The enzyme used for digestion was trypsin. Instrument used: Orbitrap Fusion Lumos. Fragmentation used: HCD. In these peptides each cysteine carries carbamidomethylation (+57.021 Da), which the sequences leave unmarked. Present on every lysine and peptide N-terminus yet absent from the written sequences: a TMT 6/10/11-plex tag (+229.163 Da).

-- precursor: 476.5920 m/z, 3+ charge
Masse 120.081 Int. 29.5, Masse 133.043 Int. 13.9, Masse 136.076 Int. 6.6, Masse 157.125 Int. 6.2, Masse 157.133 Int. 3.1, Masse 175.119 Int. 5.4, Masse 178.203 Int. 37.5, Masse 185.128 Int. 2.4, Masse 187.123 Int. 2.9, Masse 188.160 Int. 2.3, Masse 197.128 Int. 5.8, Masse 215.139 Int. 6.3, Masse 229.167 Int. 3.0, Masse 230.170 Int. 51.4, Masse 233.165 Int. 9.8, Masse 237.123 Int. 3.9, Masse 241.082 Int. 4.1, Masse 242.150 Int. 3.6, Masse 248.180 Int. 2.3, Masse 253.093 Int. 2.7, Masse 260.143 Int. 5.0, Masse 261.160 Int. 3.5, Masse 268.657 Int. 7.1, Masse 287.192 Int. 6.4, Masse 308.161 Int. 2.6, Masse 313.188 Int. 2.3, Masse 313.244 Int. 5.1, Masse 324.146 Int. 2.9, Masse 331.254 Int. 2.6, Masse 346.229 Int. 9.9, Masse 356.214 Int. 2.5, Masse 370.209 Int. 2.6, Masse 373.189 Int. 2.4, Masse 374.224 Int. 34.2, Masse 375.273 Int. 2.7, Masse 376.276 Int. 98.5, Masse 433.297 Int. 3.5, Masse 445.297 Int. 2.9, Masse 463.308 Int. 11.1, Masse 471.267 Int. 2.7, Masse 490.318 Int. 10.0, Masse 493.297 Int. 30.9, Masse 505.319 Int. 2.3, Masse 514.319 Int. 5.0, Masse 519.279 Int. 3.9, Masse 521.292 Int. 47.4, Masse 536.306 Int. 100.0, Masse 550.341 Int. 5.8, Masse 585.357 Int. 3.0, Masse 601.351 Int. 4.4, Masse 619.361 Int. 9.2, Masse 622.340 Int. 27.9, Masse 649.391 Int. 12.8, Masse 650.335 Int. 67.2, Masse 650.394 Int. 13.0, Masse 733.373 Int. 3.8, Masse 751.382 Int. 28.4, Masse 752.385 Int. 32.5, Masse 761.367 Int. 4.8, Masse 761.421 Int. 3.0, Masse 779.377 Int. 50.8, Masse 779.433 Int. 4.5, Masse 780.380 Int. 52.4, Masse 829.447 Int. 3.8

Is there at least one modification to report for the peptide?
No.

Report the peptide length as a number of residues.
8 residues long.

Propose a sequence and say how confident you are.
GSFEELCK [secure]

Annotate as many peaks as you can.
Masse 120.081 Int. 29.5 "imm(F)", Masse 133.043 Int. 13.9 "imm(C(cam))", Masse 136.076 Int. 6.6 "n/a", Masse 157.125 Int. 6.2 "n/a", Masse 157.133 Int. 3.1 "n/a", Masse 175.119 Int. 5.4 "n/a", Masse 178.203 Int. 37.5 "n/a", Masse 185.128 Int. 2.4 "n/a", Masse 187.123 Int. 2.9 "n/a", Masse 188.160 Int. 2.3 "n/a", Masse 197.128 Int. 5.8 "n/a", Masse 215.139 Int. 6.3 "n/a", Masse 229.167 Int. 3.0 "n/a", Masse 230.170 Int. 51.4 "whole tag", Masse 233.165 Int. 9.8 "n/a", Masse 237.123 Int. 3.9 "n/a", Masse 241.082 Int. 4.1 "n/a", Masse 242.150 Int. 3.6 "n/a", Masse 248.180 Int. 2.3 "n/a", Masse 253.093 Int. 2.7 "n/a", Masse 260.143 Int. 5.0 "y2-NH3++", Masse 261.160 Int. 3.5 "n/a", Masse 268.657 Int. 7.1 "y2++", Masse 287.192 Int. 6.4 "b1+", Masse 308.161 Int. 2.6 "n/a", Masse 313.188 Int. 2.3 "n/a", Masse 313.244 Int. 5.1 "n/a", Masse 324.146 Int. 2.9 "n/a", Masse 331.254 Int. 2.6 "n/a", Masse 346.229 Int. 9.9 "a2+", Masse 356.214 Int. 2.5 "b2-H2O+", Masse 370.209 Int. 2.6 "n/a", Masse 373.189 Int. 2.4 "n/a", Masse 374.224 Int. 34.2 "b2+", Masse 375.273 Int. 2.7 "n/a", Masse 376.276 Int. 98.5 "y1+", Masse 433.297 Int. 3.5 "n/a", Masse 445.297 Int. 2.9 "n/a", Masse 463.308 Int. 11.1 "n/a", Masse 471.267 Int. 2.7 "n/a", Masse 490.318 Int. 10.0 "n/a", Masse 493.297 Int. 30.9 "a3+", Masse 505.319 Int. 2.3 "n/a", Masse 514.319 Int. 5.0 "n/a", Masse 519.279 Int. 3.9 "y2-NH3+", Masse 521.292 Int. 47.4 "b3+", Masse 536.306 Int. 100.0 "y2+", Masse 550.341 Int. 5.8 "n/a", Masse 585.357 Int. 3.0 "n/a", Masse 601.351 Int. 4.4 "n/a", Masse 619.361 Int. 9.2 "n/a", Masse 622.340 Int. 27.9 "a4+", Masse 649.391 Int. 12.8 "y3+", Masse 650.335 Int. 67.2 "b4+", Masse 650.394 Int. 13.0 "n/a", Masse 733.373 Int. 3.8 "n/a", Masse 751.382 Int. 28.4 "a5+", Masse 752.385 Int. 32.5 "n/a", Masse 761.367 Int. 4.8 "b5-H2O+", Masse 761.421 Int. 3.0 "n/a", Masse 779.377 Int. 50.8 "b5+", Masse 779.433 Int. 4.5 "n/a", Masse 780.380 Int. 52.4 "n/a", Masse 829.447 Int. 3.8 "n/a"

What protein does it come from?
Long-chain-fatty-acid--CoA ligase 5 (Acsl5, Q8JZR0), residues 604 to 611.

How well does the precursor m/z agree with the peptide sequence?
The computed m/z is 476.5917; the error is therefore +0.7 ppm.

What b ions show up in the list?
b1, b2, b3, b4 and b5.

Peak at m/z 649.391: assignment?
You are looking at y3+ at m/z 649.391, which corresponds to the last 3 residues (LCK), charge 1+.